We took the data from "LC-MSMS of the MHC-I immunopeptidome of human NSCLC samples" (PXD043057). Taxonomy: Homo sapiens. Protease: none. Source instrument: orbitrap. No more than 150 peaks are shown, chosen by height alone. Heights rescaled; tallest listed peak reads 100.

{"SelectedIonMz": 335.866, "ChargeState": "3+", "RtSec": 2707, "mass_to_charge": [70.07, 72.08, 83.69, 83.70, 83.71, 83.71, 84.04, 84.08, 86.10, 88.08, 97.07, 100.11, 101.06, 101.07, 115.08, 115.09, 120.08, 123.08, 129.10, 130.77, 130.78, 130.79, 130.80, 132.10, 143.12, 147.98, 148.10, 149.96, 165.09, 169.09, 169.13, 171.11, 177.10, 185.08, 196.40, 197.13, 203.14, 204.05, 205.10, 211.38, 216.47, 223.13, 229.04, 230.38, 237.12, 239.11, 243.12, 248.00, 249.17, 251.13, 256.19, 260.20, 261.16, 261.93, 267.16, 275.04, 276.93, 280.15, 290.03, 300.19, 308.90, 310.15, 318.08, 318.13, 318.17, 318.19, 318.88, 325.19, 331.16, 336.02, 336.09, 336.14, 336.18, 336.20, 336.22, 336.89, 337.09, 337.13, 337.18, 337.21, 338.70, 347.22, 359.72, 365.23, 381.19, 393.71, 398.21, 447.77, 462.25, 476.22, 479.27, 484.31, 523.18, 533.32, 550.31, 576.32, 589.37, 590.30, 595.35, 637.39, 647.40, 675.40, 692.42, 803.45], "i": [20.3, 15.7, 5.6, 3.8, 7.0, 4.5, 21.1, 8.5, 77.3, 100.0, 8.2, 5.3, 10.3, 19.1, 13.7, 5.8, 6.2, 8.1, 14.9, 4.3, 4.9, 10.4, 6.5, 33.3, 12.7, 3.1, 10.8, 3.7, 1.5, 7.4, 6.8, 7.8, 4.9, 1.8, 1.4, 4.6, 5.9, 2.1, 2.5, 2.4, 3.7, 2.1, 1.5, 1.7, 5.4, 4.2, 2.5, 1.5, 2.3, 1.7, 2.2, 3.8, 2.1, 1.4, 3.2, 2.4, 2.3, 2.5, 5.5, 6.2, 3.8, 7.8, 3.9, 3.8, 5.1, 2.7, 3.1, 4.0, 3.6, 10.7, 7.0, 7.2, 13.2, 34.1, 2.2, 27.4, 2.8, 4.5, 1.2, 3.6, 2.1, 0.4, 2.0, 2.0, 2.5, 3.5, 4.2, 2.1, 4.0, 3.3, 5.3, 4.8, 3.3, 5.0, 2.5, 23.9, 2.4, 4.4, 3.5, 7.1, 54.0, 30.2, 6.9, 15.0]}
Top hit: KHVNPVQAL
Assignment confidence: 99%
PTMs: none | Formula: C45H76N14O12 | Bond coverage: 6 of 8 | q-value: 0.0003 | Protein: Catenin alpha-1 (CTNNA1, P35221) | Residues whose order the peaks leave open: K1-V3
Fragment matches: 70.07 -> P immonium, 72.08 -> V immonium, 84.04 -> Q-NH3 immonium, 84.08 -> K-NH3 immonium, 86.10 -> L/I immonium, 101.07 -> Q immonium, 132.10 -> y1, 203.14 -> y2, 280.15 -> b5-NH3++, 325.19 -> PVQ internal, 347.22 -> b3-H2O, 365.23 -> b3, 393.71 -> b7-NH3++, 462.25 -> b4-NH3, 479.27 -> b4, 576.32 -> b5, 647.40 -> a6, 675.40 -> b6, 803.45 -> b7